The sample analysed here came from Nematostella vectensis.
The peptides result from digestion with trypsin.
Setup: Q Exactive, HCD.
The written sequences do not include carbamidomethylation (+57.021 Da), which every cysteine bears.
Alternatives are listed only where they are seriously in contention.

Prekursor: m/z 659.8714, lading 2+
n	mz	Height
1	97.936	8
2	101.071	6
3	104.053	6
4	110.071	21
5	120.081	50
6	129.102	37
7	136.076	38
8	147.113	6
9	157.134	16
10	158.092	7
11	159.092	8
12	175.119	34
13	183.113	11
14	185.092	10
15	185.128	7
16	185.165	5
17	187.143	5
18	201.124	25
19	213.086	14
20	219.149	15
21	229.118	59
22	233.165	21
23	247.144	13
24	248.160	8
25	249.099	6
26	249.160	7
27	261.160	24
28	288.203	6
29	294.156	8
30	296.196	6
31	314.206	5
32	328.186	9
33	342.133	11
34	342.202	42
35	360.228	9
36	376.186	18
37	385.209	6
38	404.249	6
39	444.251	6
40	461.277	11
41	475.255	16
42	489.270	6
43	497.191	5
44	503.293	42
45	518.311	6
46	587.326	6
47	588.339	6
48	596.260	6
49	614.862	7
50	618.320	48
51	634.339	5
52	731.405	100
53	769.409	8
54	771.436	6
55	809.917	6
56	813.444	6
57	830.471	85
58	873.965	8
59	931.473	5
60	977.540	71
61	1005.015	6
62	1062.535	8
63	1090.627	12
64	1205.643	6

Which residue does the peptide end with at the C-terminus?
Arginine, R.

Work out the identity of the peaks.
175.12 [y1], 288.20 [y2], 503.29 [y4], 618.32 [y5], 731.41 [y6], 830.47 [y7], 977.54 [y8], 1090.63 [y9], 1205.64 [y10], 229.12 [b2], 342.20 [b3], 489.27 [b4], 588.34 [b5], 158.09 [y1-NH3], 813.44 [y7-NH3], 201.12 [a2], 314.21 [a3], 461.28 [a4], 219.15 [internal FV-CO], 233.17 [internal IF-CO], 247.14 [internal FV], 261.16 [internal IF], 328.19 [internal VLD], 360.23 [internal IFV], 376.19 [internal DIF], 475.26 [internal DIFV], 120.08 [imm. F]

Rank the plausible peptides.
- LDIFVLDNTLR | 0.99

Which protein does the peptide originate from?
Uncharacterized protein (NEMVEDRAFT_v1g246312, A7SN52), residues 29 to 39; it is shared, with other genes numbering 1.